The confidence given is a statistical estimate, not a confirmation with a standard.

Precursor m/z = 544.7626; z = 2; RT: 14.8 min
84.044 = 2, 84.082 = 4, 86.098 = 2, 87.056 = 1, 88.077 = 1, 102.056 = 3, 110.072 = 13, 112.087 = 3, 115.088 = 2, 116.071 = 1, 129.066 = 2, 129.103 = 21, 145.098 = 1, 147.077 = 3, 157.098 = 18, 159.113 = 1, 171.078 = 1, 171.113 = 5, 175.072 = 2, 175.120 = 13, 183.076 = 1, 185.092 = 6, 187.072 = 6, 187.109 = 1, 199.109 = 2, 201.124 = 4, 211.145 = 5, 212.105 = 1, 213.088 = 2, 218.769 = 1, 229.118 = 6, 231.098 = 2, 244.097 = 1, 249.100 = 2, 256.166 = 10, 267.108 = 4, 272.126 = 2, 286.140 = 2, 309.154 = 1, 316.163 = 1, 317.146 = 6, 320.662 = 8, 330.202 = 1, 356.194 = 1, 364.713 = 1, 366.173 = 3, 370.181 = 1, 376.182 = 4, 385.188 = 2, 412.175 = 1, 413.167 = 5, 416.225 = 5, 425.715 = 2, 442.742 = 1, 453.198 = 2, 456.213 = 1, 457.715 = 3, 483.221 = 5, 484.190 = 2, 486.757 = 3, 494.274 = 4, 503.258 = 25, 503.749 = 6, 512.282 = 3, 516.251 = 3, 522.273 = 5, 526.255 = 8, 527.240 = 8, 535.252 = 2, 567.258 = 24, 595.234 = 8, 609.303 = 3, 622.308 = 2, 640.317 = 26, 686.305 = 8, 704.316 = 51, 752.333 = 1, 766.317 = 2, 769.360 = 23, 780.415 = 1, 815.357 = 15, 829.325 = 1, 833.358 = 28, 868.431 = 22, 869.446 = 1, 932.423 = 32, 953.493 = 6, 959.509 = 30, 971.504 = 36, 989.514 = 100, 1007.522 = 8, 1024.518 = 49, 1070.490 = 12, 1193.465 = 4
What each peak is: y1 (175.120) | y5 (567.258) | y6 (704.316) | y7 (833.358) | y8 (932.423) | y9++ (516.251) | b2 (157.098) | b3 (256.166) | b5 (522.273) | b6 (609.303) | y4-CH4SO (416.225) | y5-CH4SO (503.258) | y6-CH4SO (640.317) | y6-H2O (686.305) | y7-CH4SO (769.360) | y7-H2O (815.357) | y8-CH4SO (868.431) | y8-H2O++ (457.715) | a2 (129.103) | a5 (494.274) | imm. E-H2O (84.044) | imm. E (102.056) | imm. H (110.072) | imm. R-NH3 (112.087)
Candidate: GVVEHSGTM(+15.99)R
Reliability: firm
PTMs: oxidation on M9
Calculated mass: 1087.5080 Da
Error: +2.4 ppm
Matched intensity: 46%
Bonds covered: 7 of 9
Observed mass: 1087.511 Da

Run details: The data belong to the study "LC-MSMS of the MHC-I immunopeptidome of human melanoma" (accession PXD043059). Derived from Homo sapiens. Recorded for this sample: extract: MHC class I immunoprecipitated peptides. Digestion enzyme: none used. Data acquired on orbitrap.